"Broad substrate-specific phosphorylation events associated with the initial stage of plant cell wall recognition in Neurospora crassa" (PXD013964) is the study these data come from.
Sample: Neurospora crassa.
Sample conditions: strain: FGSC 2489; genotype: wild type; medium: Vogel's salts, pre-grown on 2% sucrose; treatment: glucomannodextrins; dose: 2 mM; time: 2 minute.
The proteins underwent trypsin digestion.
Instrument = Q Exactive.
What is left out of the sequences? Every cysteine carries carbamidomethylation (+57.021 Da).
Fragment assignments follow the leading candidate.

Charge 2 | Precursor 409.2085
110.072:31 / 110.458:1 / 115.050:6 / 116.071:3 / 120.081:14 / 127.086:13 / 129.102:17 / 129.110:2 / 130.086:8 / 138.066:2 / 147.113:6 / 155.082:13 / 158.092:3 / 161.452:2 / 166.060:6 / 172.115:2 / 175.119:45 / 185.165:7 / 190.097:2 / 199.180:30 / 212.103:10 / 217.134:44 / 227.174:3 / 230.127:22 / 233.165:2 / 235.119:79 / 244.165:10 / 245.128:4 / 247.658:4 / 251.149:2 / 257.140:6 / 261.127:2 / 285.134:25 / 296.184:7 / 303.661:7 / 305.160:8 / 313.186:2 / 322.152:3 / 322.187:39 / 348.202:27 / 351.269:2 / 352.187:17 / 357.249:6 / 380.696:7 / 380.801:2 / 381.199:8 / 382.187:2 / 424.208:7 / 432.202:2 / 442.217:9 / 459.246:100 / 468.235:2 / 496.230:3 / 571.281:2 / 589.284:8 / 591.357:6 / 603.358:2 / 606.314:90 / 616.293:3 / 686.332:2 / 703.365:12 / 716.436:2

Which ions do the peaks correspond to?
175.119 (y1); 322.187 (y2); 459.246 (y3); 606.314 (y4); 303.661 (y4++); 703.365 (y5); 352.187 (y5++); 380.696 (y6++); 115.050 (b2); 212.103 (b3); 496.230 (b5); 322.152 (b6++); 158.092 (y1-NH3); 305.160 (y2-NH3); 442.217 (y3-NH3); 589.284 (y4-NH3); 468.235 (a5); 127.086 (internal GP-CO); 155.082 (internal GP); 217.134 (internal PF-CO); 245.128 (internal PF); 257.140 (internal FH-CO); 285.134 (internal FH); 382.187 (internal PFH); 432.202 (internal FHF); 110.072 (Imm-H); 120.081 (Imm-F)

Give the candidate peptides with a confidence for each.
1) GGPFHFR (confidence 99%)

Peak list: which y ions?
y1, y2, y3, y4, y5 and y6.

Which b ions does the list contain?
b2, b3, b5 and b6.

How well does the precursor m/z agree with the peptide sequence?
The calculated m/z comes out at 409.2088, for an error of -0.8 ppm.

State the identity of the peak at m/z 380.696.
m/z 380.696 is assigned as y6++, that is, the last 6 residues (GPFHFR), charge 2+.